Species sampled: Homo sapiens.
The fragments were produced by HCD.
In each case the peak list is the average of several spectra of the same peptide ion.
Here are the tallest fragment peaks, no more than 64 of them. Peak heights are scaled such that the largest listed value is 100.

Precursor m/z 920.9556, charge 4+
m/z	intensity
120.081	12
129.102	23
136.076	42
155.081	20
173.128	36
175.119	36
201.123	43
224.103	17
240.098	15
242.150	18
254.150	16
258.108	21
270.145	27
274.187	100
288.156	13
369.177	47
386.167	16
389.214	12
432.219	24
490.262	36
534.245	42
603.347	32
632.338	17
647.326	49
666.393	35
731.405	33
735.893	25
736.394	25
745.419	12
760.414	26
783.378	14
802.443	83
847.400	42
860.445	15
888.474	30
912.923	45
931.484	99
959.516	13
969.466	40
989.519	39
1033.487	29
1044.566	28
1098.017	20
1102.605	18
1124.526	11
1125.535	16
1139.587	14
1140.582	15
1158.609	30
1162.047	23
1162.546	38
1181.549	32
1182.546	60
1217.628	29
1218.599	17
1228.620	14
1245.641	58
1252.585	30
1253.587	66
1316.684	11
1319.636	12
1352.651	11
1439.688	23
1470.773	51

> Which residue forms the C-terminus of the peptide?
Residue: arginine (R).

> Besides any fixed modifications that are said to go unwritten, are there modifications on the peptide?
Yes, it is modified: carbamidomethylation on C10.

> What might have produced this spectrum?
SLEDTKNRYC[Carbamidomethyl]GQLQMIQEQISNLEAQITDVR
Confidence in the match: secure
Other possibilities: none close

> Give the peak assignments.
175.12 [y1 +R] | 274.19 [y2 +V] | 389.21 [y3 +D] | 490.26 [y4 +T] | 603.35 [y5 +I] | 731.41 [y6 +Q] | 802.44 [y7 +A] | 931.48 [y8 +E] | 1044.57 [y9 +L] | 1158.61 [y10 +N] | 1245.64 [y11 +S] | 201.12 [b2 +SL] | 783.38 [b13 2+] | 847.40 [b14 2+ +Q] | 912.92 [b15 2+ +M] | 969.47 [b16 2+ +I] | 1033.49 [b17 2+ +Q] | 1098.02 [b18 2+ +E] | 1162.05 [b19 2+ +Q] | 1228.62 [y11-NH3] | 1253.59 [b21-NH3 2+] | 173.13 [a2] | 240.10 [int(QE-H2O)] | 242.15 [int(QL)] | 258.11 [int(QE)] | 386.17 [int(QEQ)] | 136.08 [Y immonium] | 1162.55 [b19 2+ M+1]

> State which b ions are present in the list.
b2, b13, b14, b15, b16, b17, b18 and b19.

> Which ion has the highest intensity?
The peak at m/z 274.187 is the ion y2, which here means the last 2 residues (VR), charge 1+.

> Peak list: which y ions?
y1, y2, y3, y4, y5, y6, y7, y8, y9, y10 and y11.